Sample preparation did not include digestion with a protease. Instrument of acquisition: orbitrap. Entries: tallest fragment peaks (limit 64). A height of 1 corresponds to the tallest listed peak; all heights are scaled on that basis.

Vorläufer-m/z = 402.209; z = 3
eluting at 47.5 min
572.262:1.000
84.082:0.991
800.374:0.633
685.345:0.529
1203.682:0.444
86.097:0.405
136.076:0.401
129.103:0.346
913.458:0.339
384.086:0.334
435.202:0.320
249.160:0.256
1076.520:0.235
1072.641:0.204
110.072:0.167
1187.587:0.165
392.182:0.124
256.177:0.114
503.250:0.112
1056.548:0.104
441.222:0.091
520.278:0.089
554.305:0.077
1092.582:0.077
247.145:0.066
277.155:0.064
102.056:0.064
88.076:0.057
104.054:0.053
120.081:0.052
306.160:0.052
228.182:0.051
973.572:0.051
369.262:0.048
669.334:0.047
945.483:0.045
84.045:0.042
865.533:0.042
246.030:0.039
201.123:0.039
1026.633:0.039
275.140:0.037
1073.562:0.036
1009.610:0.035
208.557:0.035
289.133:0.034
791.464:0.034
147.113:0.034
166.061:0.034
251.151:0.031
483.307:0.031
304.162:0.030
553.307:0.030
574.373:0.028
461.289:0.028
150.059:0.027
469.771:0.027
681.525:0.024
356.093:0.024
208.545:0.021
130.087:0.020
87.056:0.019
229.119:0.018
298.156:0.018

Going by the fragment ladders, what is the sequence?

The precursor at m/z 402.209 with charge 3+ has a neutral mass of 1203.605 Da.

y series, read from the C-terminus, starting from water plus a proton (19.018):
y1 150.059: +131.041 = M
y2 306.160: +156.101 = R
y3 435.202: +129.042 = E
y4 572.262: +137.060 = H
y5 685.345: +113.083 = L/I
y6 800.374: +115.029 = D
y7 913.458: +113.084 = L/I
y8 1076.520: +163.062 = Y
From: last y ion; to: whole peptide (MH+); difference: 128.09 = K

Matched to KYLDIHERM, 1203.607 Da calc. The steps do not tell L from I, so the letters chosen there are not shown by the ladders.

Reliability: 99%
Peak labels:
- immonium E-H2O, 84.045
- immonium K-NH3, 84.082
- immonium L/I, 86.097
- immonium E, 102.056
- immonium M, 104.054
- immonium H, 110.072
- immonium Y, 136.076
- y1, 150.059
- internal LD-CO, 201.123
- internal LD, 229.119
- internal YL-CO, 249.160
- internal IH, 251.151
- b2-NH3, 275.140
- internal YL, 277.155
- y2-NH3, 289.133
- y2, 306.160
- internal YLD, 392.182
- y3, 435.202
- b4-NH3, 503.250
- b4, 520.278
- y4, 572.262
- y5, 685.345
- y6, 800.374
- y7, 913.458
- y8, 1076.520
Probably co-isolated: RVINEEYKIWKK, 4+, precursor 402.23. Ions: y1 147.113, b2 256.177, b3 369.262, y3 461.289, b4 483.307, y4 574.373, y6 865.533